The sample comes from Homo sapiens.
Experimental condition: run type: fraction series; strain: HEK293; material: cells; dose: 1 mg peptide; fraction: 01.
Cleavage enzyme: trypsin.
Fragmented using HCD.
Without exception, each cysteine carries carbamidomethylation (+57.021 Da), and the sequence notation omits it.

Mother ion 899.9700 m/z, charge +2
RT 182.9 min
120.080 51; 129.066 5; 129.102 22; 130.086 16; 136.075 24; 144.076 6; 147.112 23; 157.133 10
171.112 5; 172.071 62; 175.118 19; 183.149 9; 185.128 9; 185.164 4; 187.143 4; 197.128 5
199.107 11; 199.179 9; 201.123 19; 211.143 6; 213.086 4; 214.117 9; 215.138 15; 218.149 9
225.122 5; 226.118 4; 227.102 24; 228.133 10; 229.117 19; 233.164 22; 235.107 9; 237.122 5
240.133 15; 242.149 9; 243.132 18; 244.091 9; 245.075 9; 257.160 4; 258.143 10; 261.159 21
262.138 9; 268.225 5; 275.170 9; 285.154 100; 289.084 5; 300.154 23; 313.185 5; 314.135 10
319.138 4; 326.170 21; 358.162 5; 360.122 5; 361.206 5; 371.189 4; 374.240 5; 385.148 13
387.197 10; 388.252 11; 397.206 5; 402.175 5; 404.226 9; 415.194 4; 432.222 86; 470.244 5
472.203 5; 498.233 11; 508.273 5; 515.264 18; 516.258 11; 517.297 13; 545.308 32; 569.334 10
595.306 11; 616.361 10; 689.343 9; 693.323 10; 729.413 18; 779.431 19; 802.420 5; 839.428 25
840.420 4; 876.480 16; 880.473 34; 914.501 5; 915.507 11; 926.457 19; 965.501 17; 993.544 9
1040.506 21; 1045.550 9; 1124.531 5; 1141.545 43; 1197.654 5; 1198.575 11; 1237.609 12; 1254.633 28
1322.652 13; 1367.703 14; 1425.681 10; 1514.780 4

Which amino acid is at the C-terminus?
K = lysine.

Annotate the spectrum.
147.11 y1 +K, 262.14 y2 +D, 361.21 y3 +V, 508.27 y4 +F, 595.31 y5 +S, 839.43 y7 +PF, 926.46 y8 +S, 1040.51 y9 +N, 1141.55 y10 +T, 1254.63 y11 +I, 1367.70 y12 +L, 1514.78 y13 +F, 172.07 b1 +(+43.01)-Q, 285.15 b2 +L, 432.22 b3 +F, 545.31 b4 +L, 129.10 y1-H2O, 130.09 y1-NH3, 1237.61 y11-NH3, 415.19 b3-NH3, 144.08 a1, 257.16 a2, 404.23 a3, 187.14 internal-IT-CO, 197.13 internal-IT-H2O, 215.14 internal-IT, 233.16 internal-LF-CO, 235.11 internal-FS, 261.16 internal-LF, 374.24 internal-LFL, 693.32 internal-PFSFVD, 120.08 imm F

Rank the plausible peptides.
(+43.01)-QLFLITNSPFSFVDK
Chance of being right: 99%